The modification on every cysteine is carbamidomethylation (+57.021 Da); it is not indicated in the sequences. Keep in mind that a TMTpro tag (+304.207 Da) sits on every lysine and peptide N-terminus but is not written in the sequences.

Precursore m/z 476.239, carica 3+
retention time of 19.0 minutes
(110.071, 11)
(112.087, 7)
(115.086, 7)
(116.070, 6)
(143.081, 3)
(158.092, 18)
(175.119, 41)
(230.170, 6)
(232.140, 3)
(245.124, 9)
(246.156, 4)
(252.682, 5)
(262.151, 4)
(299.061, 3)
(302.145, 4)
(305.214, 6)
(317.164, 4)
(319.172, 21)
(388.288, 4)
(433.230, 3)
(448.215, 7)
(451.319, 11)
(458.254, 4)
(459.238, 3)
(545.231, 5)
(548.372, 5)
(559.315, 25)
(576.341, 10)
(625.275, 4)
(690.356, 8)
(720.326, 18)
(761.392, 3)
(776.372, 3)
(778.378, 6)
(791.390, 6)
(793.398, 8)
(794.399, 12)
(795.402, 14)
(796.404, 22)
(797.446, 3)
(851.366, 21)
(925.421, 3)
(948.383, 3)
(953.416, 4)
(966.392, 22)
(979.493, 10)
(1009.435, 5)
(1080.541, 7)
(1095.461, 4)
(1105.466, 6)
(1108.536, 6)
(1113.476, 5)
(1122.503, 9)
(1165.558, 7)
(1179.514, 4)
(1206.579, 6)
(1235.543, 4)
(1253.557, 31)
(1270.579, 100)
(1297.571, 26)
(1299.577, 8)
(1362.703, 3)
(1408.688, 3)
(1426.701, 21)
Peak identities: y1+ 175.119 | y2+ 262.151 | y3+ 319.172 | y4+ 448.215 | y7+ 720.326 | y8+ 851.366 | y9+ 966.392 | b2+ 576.341 | b5++ 433.230 | b6+ 979.493 | b7+ 1108.536 | b8+ 1165.558 | y1-NH3+ 158.092 | y2-NH3+ 245.124 | y3-NH3+ 302.145 | y5-NH3+ 545.231 | y9-H2O+ 948.383 | b2-NH3+ 559.315 | b3-NH3+ 690.356 | b4-NH3+ 761.392 | a7+ 1080.541 | precursor+ 1426.701 | R-NH3 immonium 112.087 | intact tag 305.214
Proposed peptide: RDMASNEGSR (prob. 99%)
Molecular formula: C49[13C]7H96N18[15N]2O21S; Theoretical neutral mass: 1425.6955 Da; Explained intensity: 43%; Backbone bonds with an ion: 8 of 9; Residues the ladder does not order: A4-S5

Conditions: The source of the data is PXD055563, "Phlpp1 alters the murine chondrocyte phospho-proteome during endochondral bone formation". Source species: Mus musculus. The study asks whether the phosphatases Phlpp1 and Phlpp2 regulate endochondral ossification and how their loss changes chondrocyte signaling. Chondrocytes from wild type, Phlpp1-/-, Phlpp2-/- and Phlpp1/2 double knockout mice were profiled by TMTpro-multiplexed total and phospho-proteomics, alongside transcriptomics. Experimental condition: material: chondrocytes; extract: total protein (unenriched); fraction: 02. Digest: trypsin. MS instrument: Orbitrap Fusion Lumos.